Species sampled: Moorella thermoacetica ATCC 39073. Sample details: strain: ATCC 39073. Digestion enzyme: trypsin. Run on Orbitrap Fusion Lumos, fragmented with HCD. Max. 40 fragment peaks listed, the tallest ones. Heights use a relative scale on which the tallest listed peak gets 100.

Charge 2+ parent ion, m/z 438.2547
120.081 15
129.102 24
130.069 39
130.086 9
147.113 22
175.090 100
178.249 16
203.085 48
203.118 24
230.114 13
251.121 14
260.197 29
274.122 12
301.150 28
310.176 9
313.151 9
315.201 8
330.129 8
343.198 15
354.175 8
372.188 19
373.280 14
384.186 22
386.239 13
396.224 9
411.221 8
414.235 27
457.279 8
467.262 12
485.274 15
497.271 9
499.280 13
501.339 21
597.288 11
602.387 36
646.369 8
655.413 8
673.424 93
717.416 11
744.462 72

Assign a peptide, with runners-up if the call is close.
MAATGAIIK, very strong, 99%

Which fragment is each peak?
129.102 y1-H2O, 130.086 y1-NH3, 147.113 y1, 175.090 a2, 203.085 b2, 230.114 ATG internal, 260.197 y2, 274.122 b3, 301.150 AATG internal, 343.198 TGAI internal, 373.280 y3, 501.339 y5, 602.387 y6, 655.413 y7-H2O, 673.424 y7, 744.462 y8

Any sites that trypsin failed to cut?
Missed cleavages: none.